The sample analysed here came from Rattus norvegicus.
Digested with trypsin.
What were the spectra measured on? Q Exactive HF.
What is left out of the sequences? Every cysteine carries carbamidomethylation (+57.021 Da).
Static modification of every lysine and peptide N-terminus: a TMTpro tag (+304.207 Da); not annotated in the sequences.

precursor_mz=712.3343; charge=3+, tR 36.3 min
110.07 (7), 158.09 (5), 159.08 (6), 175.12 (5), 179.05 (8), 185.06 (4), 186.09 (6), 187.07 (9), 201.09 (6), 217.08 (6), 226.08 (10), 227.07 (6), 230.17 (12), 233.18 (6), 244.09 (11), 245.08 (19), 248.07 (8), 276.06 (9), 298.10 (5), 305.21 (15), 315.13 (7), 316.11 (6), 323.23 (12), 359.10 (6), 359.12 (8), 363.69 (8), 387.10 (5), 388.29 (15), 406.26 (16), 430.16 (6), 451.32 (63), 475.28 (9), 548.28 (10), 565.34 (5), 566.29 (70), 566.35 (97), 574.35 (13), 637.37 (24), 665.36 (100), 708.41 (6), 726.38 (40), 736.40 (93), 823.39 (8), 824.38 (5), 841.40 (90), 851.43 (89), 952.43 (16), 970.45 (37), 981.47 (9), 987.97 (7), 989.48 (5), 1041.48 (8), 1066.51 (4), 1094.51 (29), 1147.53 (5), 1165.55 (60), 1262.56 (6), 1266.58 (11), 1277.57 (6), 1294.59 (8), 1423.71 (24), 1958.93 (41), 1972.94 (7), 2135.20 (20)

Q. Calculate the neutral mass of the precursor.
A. 2133.981 Da, where the mass equals 3 times (m/z − 1.00728).

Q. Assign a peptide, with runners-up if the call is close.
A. TCVADENAEN[Deamidated]CDK
Conf.: 0.99
Also possible: -

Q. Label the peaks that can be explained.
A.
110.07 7 n/a
158.09 5 NA-CO internal
159.08 6 AD-CO internal
175.12 5 n/a
179.05 8 n/a
185.06 4 n/a
186.09 6 NA internal
187.07 9 AD internal
201.09 6 AE internal
217.08 6 DE-CO internal
226.08 10 EN-H2O internal
227.07 6 DE-H2O internal
230.17 12 n/a
233.18 6 n/a
244.09 11 EN internal
245.08 19 DE internal
248.07 8 N[Deamidated]C-CO internal
276.06 9 N[Deamidated]C internal
298.10 5 ADE-H2O internal
305.21 15 cleaved tag
315.13 7 ENA internal
316.11 6 ADE internal
323.23 12 n/a
359.10 6 n/a
359.12 8 DEN internal
363.69 8 y3++
387.10 5 n/a
388.29 15 n/a
406.26 16 b1
430.16 6 ADEN internal
451.32 63 y1
475.28 9 n/a
548.28 10 b2-H2O
565.34 5 n/a
566.29 70 b2
566.35 97 y2
574.35 13 n/a
637.37 24 a3
665.36 100 b3
708.41 6 a4
726.38 40 y3
736.40 93 b4
823.39 8 y4-H2O
824.38 5 y4-NH3
841.40 90 y4
851.43 89 b5
952.43 16 y5-H2O
970.45 37 y5
981.47 9 n/a
987.97 7 n/a
989.48 5 n/a
1041.48 8 y6
1066.51 4 a7
1094.51 29 b7
1147.53 5 b8-H2O
1165.55 60 b8
1262.56 6 n/a
1266.58 11 n/a
1277.57 6 b9-NH3
1294.59 8 b9
1423.71 24 n/a
1958.93 41 n/a
1972.94 7 n/a
2135.20 20 n/a

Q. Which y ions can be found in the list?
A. y1, y2, y3, y4, y5 and y6.

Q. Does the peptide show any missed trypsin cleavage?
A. There are none.

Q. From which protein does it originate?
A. Albumin (Alb, P02770), residues 76 to 88.